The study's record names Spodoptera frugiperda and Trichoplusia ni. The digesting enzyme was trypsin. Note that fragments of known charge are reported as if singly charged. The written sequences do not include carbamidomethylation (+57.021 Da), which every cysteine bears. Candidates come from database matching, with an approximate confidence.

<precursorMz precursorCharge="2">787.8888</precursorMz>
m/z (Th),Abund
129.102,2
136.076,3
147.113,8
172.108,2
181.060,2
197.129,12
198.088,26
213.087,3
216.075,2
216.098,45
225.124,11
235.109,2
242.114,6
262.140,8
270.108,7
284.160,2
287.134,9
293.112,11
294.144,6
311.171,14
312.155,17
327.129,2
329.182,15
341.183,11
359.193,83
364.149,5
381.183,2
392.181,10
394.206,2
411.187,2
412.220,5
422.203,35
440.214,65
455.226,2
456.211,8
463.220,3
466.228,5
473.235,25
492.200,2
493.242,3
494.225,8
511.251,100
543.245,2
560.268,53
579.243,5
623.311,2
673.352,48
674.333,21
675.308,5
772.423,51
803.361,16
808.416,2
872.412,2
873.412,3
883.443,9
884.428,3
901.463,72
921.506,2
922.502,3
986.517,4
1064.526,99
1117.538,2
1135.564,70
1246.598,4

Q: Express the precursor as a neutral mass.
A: First m/z − 1.00728, then × 2: 1573.763 Da.

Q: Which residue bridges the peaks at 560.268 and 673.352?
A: Taking the difference yields 113.084, in agreement with leucine or isoleucine (L/I), residue mass 113.084.

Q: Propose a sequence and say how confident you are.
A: [Gln->pyro-Glu]-QISQAYEVLSNPDK
Chance of being right: 0.99

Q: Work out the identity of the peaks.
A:
y1-H2O 129.10
imm(Y) 136.08
y1 147.11
a2 197.13
internal SQ-H2O 198.09
internal PD 213.09
internal SQ 216.10
b2 225.12
internal AY 235.11
y2 262.14
a3 284.16
internal SQA 287.13
internal YE 293.11
b3-H2O 294.14
internal ISQ-H2O 311.17
b3 312.16
internal NPD 327.13
internal ISQ 329.18
y3-H2O 341.18
y3 359.19
internal AYE 364.15
internal YEV 392.18
a4 412.22
b4-H2O 422.20
b4 440.21
y4-H2O 455.23
y4-NH3 456.21
internal AYEV 463.22
y4 473.24
b5-H2O 493.24
b5-NH3 494.23
b5 511.25
y5-NH3 543.25
y5 560.27
y11-H2O 2+ 623.31
y6 673.35
y7 772.42
b7 803.36
y8 901.46
y9 1064.53
y10 1135.56
y11-NH3 1246.60